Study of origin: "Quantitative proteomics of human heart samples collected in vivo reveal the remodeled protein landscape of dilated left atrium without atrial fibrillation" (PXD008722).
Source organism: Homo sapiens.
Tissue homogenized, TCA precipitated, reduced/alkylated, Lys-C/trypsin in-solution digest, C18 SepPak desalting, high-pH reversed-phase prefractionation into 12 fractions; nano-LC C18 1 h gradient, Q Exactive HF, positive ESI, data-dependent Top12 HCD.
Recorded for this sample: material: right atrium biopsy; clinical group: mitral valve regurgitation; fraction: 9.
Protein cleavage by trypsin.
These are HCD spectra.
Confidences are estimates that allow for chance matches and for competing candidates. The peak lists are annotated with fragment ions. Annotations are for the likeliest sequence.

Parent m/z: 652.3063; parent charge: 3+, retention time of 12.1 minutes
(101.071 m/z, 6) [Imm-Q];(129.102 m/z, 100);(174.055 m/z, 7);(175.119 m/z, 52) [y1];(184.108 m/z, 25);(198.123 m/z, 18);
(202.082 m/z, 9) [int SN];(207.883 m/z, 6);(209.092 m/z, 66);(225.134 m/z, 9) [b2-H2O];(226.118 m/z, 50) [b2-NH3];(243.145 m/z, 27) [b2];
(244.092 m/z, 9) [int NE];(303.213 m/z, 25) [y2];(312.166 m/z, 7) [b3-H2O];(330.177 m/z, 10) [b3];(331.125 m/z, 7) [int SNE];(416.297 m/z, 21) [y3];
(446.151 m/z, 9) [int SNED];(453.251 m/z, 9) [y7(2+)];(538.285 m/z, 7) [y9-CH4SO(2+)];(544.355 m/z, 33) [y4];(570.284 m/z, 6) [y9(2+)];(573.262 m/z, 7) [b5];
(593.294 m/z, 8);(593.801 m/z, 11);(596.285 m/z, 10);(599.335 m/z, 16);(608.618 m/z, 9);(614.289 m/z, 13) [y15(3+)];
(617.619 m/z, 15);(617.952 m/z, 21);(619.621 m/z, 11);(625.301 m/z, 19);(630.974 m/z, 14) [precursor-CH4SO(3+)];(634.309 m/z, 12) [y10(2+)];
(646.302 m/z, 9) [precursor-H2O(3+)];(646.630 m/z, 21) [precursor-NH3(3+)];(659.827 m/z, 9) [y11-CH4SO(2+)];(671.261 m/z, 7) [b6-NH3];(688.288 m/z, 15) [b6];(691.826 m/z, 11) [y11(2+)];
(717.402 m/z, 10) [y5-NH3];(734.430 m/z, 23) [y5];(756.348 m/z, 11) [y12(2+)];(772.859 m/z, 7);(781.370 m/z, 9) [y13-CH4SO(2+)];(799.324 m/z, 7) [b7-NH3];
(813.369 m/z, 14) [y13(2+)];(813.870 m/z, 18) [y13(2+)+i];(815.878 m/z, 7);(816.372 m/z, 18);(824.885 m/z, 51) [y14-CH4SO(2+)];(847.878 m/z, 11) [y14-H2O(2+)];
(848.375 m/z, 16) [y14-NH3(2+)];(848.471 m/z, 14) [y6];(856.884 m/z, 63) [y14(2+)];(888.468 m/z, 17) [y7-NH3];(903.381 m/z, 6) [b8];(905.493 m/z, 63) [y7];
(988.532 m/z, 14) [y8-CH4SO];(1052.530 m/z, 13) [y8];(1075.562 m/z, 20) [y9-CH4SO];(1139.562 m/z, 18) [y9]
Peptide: NKSNEDQSM[Oxidation]GNW[Trp->Kynurenin]QIKR
Conf.: fairly confident, 90%
Modified residues: oxidation on M9 and oxidation to kynurenine on W12
Calculated mass: 1953.8963 Da
Explained intensity: 68%
From protein: Prelamin-A/C (LMNA, P02545)
Residues: 456-471
Organism: Homo sapiens
Measured neutral mass: 1953.897 Da
Order not shown by the fragments: none